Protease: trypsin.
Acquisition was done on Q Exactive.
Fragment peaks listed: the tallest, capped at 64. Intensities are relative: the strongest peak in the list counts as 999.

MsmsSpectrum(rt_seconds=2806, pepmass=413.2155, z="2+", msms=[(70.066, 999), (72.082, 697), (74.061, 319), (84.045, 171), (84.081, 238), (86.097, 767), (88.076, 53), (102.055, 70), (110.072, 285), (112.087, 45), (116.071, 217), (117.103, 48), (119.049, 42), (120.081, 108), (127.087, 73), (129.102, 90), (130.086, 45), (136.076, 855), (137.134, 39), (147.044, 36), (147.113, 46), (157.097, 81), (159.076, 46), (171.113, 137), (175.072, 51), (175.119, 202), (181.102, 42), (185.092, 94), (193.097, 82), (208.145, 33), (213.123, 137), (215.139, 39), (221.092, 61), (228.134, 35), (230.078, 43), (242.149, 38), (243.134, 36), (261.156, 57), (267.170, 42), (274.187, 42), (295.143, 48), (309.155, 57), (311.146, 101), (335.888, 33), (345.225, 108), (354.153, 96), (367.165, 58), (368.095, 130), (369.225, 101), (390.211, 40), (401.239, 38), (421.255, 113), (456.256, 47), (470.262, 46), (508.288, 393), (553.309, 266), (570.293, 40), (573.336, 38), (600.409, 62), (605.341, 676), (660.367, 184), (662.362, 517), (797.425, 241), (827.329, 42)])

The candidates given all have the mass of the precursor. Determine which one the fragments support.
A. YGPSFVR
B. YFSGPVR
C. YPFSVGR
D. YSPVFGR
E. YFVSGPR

A fits best.

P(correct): 0.99
Identified fragments: 175.12 is y1, 274.19 is y2, 421.26 is y3, 508.29 is y4, 605.34 is y5, 662.36 is y6, 221.09 is b2, 193.10 is a2, 157.10 is int(PS-CO), 185.09 is int(PS), 70.07 is imm(P), 72.08 is imm(V), 112.09 is imm(R-NH3), 120.08 is imm(F), 136.08 is imm(Y)